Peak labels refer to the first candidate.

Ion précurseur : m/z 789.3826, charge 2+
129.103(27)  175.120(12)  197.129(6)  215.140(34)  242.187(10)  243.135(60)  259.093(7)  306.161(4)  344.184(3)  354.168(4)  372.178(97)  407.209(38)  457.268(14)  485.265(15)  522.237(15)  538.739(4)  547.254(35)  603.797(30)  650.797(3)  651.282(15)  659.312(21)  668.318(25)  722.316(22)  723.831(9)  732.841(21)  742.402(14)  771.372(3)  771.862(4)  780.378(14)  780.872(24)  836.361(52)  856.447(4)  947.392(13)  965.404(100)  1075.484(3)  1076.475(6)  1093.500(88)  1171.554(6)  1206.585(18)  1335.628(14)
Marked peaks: 175.12: y1 +R; 306.16: y2 +M; 407.21: y3 +T; 522.24: y4 +D; 651.28: y5 +Q[Deamidated]; 722.32: y6 +A; 836.36: y7 +N; 965.40: y8 +E; 1093.50: y9 +K; 547.25: y9^2+; 1206.59: y10 +I; 603.80: y10^2+; 1335.63: y11 +E; 668.32: y11^2+; 732.84: y12^2+ +E; 243.14: b2 +LE; 372.18: b3 +E; 485.27: b4 +I; 742.40: b6 +KE; 856.45: b7 +N; 1171.55: b10 +AQ[Deamidated]D; 947.39: y8-18; 1075.48: y9-18; 1076.48: y9-17; 538.74: y9-17^2+; 659.31: y11-18^2+; 723.83: y12-18^2+; 354.17: b3-18; 215.14: a2; 344.18: a3; 457.27: a4; 780.38: precursor-18^2+; 780.87: precursor-17^2+; 242.19: internal-IK; 259.09: internal-EE
Hits:
  LEEIKENAQ[Deamidated]DTMR, 0.99
Mods: deamidation on Q9
Chemical formula: C64H108N18O26S
Calculated monoisotopic mass: 1576.7403 Da
Precursor error: +6.6 ppm
Protein match: Torsin-1A-interacting protein 2 (TOR1AIP2, Q8NFQ8)
Location: 196-208
Organism: Homo sapiens
Measured neutral mass: 1576.751 Da

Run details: The sample material stems from Homo sapiens. Protease: trypsin. The spectra were recorded with HCD fragmentation.